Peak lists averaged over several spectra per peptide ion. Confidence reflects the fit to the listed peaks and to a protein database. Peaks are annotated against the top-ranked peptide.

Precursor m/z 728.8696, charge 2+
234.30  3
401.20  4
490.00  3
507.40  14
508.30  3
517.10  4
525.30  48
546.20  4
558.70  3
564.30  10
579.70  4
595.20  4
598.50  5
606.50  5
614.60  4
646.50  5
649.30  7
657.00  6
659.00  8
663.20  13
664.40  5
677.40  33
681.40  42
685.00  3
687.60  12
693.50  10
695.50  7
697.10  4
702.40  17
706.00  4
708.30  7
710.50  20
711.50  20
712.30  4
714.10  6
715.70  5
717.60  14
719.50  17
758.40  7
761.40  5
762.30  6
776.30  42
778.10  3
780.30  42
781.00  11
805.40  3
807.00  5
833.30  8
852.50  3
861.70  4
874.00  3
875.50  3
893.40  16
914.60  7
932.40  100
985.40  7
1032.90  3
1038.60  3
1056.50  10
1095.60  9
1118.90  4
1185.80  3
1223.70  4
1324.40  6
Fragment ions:
mz,ion
525.30,y4
681.40,y6 +GV
780.30,y7 +V
893.40,y8 +I
1056.50,y9 +Y
401.20,b4
564.30,b5 +Y
677.40,b6 +I
776.30,b7 +V
833.30,b8 +G
932.40,b9 +V
1095.60,b10 +Y
1223.70,b11 +Q
663.20,y6-H2O
762.30,y7-H2O
875.50,y8-H2O
1038.60,y9-H2O
546.20,b5-H2O
758.40,b7-H2O
914.60,b9-H2O
649.30,a6
805.40,a8
719.50,parent-H2O^2
Sequence: SAIEYIVGVYQTN [almost certain, 99%]
Matched intensity: 62%
Backbone bonds with an ion: 8 of 12
Species: Schizosaccharomyces pombe
Order taken from the database: S1-E4, T12-N13

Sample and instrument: The sample material stems from Schizosaccharomyces pombe. MS/MS fragmentation: CID. Fragment m/z values are accurate only to about 0.5.